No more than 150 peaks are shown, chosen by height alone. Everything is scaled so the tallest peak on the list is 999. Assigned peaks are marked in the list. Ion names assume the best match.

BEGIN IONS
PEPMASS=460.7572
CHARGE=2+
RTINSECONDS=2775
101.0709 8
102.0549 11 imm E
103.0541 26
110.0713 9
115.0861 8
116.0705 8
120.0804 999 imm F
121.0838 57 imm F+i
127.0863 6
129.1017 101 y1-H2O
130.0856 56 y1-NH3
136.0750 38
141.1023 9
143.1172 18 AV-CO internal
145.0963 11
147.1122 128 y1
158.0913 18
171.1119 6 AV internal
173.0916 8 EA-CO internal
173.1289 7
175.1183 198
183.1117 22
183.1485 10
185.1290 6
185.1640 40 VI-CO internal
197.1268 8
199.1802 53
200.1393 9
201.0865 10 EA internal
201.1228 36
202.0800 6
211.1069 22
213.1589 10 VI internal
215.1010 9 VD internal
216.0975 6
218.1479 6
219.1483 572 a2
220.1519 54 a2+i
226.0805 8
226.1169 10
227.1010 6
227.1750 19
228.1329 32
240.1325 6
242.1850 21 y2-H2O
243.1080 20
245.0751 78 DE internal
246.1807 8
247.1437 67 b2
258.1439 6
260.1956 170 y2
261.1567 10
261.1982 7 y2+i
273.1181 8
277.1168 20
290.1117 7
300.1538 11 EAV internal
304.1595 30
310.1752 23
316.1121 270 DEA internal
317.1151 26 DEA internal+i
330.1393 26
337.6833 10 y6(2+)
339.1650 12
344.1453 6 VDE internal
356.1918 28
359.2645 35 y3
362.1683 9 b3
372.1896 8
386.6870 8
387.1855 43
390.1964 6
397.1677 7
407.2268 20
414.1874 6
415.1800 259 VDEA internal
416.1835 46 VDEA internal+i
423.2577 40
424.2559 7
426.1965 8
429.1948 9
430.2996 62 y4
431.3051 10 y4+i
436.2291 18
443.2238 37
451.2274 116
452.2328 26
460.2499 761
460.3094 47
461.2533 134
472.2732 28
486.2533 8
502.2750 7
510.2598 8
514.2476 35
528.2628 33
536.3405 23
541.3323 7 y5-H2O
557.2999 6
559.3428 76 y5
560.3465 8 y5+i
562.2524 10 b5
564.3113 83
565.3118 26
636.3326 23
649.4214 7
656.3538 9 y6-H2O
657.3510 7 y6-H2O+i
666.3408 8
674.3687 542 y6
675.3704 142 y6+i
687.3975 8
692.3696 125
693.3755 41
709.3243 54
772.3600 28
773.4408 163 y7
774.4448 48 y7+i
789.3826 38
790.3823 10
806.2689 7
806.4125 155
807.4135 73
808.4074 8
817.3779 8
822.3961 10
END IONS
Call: FVDEAVIK
Probability: 0.99
Close rivals: none close
Modifications: none
Precursor mass error: -1.8 ppm
Share of listed intensity explained: 58%
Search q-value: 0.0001
Taxon: Vibrio cholerae
Residues the ladder does not order: none

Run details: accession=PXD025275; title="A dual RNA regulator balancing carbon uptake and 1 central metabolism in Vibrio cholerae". Species sampled: Vibrio cholerae O1 biovar El Tor str. N16961. Sample conditions: material: cell lysate immunoprecipitate; genotype: wild type with SPA-tagged vcdP over-expression plasmid; treatment: anti-FLAG pull-down; medium: LB; time: mid-log phase. Digest: trypsin. For these measurements the instrument was Q Exactive Plus and fragmentation was done by HCD.